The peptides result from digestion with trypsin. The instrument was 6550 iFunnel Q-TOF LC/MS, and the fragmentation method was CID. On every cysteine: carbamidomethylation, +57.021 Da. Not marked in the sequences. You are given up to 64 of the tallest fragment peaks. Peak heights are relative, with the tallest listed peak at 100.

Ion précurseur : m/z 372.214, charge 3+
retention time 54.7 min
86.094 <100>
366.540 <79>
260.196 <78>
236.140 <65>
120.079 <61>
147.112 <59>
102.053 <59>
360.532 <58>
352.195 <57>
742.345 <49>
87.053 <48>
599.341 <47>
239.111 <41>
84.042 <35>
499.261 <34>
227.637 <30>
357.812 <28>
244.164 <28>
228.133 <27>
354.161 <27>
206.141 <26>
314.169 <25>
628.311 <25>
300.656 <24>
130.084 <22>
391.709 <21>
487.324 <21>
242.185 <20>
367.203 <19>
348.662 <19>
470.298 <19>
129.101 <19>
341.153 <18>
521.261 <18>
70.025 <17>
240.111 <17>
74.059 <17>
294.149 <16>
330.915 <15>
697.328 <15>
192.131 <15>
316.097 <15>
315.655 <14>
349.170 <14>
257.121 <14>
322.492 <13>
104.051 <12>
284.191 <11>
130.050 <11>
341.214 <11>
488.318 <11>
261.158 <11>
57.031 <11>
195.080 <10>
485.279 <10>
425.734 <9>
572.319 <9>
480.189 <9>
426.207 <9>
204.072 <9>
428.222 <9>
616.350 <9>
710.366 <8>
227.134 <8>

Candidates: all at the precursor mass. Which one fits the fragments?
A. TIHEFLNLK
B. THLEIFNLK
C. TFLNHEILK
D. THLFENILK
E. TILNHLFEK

Answer: D
Ion matches (b and y): 8 for A, 7 for B, 5 for C, 11 for D and 2 for E.

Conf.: almost certain
Peak assignments: 74.06 [y1²⁺]; 86.09 [imm(L/I)]; 87.05 [imm(N)]; 102.05 [imm(E)]; 120.08 [imm(F)]; 129.10 [y1-H2O]; 130.08 [y1-NH3]; 147.11 [y1]; 228.13 [internal NI]; 239.11 [b2]; 242.19 [y2-H2O]; 244.16 [y4²⁺]; 260.20 [y2]; 261.16 [internal LF]; 341.21 [internal NIL]; 352.20 [b3]; 366.54 [parent-NH3³⁺]; 428.22 [b7²⁺]; 470.30 [y4-NH3]; 487.32 [y4]; 499.26 [b4]; 599.34 [y5-NH3]; 628.31 [b5]; 742.35 [b6]